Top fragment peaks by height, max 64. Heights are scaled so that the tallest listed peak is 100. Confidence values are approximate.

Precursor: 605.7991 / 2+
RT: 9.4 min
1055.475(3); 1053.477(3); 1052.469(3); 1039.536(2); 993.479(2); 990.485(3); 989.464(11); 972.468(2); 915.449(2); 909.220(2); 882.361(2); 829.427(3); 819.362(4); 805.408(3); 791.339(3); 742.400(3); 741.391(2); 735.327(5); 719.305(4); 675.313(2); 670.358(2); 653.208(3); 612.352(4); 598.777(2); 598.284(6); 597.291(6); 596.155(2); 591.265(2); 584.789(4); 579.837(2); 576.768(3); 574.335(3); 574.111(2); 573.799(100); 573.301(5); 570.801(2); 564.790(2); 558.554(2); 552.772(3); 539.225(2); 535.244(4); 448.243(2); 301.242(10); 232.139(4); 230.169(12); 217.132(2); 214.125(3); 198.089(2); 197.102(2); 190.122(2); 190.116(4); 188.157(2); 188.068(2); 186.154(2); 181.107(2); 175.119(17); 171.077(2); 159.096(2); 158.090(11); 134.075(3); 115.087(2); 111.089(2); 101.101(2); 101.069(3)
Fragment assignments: 175.119 is y1 +R | 232.139 is y2 +G | 535.244 is y5 +ESS | 735.327 is y7 +AE | 882.361 is y8 +M[+15.9949] | 805.408 is b5 | 158.090 is y1-NH3 | 612.352 is b4-CH4SO | 301.242 is a1 | 573.799 is p-CH4SO(2+) | 597.291 is p-NH3(2+) | 230.169 is whole tag
First choice: [+229.1629]-VM[+15.9949]AEESSGR (prob. 99%)
Modified residues: a TMT 6/10/11-plex tag on the N-terminus and oxidation on M2; Molecular formula: C45[13C]4H84N13[15N]O19S; Error: -2.1 ppm; Explained intensity: 55%; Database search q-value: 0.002; Source protein: Uncharacterized protein (HaLaN_11737, A0A699Z8D1); Precursor neutral mass: 1209.584 Da; Termini: one end was not made by the enzyme; Order not fixed by the main ion series: A3-E4

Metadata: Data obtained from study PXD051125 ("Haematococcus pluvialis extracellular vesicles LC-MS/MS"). Sample conditions: organism: Haematococcus pluvialis; material: extracellular vesicles from culture medium; treatment: high light (350 µmol/m2/s) and sodium acetate (45 mM) stress; extract: exosome protein extraction kit, tryptic peptides; method: TMT labelling, HPLC fractionation, LC-MS/MS. The peptides come from proteins digested with trypsin.